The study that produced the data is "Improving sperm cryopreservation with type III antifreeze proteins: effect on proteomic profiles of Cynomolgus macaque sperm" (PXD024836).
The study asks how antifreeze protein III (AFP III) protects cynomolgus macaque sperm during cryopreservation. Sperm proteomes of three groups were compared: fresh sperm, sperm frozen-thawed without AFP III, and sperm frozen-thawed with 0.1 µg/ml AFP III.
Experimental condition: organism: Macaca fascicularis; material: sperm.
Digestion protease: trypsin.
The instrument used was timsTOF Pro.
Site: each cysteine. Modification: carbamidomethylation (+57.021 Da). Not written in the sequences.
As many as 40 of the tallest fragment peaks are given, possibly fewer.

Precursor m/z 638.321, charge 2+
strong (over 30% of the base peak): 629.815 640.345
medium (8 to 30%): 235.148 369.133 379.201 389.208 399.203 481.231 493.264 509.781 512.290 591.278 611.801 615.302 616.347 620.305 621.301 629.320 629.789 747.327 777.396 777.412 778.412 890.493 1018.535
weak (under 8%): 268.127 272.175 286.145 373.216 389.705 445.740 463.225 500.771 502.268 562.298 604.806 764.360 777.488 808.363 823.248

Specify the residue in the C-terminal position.
Arginine, R.

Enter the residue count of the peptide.
Its length is 10 residues.

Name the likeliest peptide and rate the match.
{"QEQLHQLHSR": "99%"}

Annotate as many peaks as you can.
399.20	y3
512.29	y4
640.35	y5
777.41	y6
389.21	y6 2+
890.49	y7
445.74	y7 2+
1018.54	y8
509.78	y8 2+
764.36	b6
500.77	y8-H2O 2+
369.13	b3-NH3
481.23	b4-H2O
747.33	b6-NH3
629.32	precursor-H2O 2+
629.82	precursor-NH3 2+

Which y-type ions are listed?
y3, y4, y5, y6, y7 and y8.

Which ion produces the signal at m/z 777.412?
At m/z 777.412 the ion is y6, which denotes the last 6 residues (HQLHSR), charge 1+.

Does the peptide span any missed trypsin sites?
Missed cleavages: none.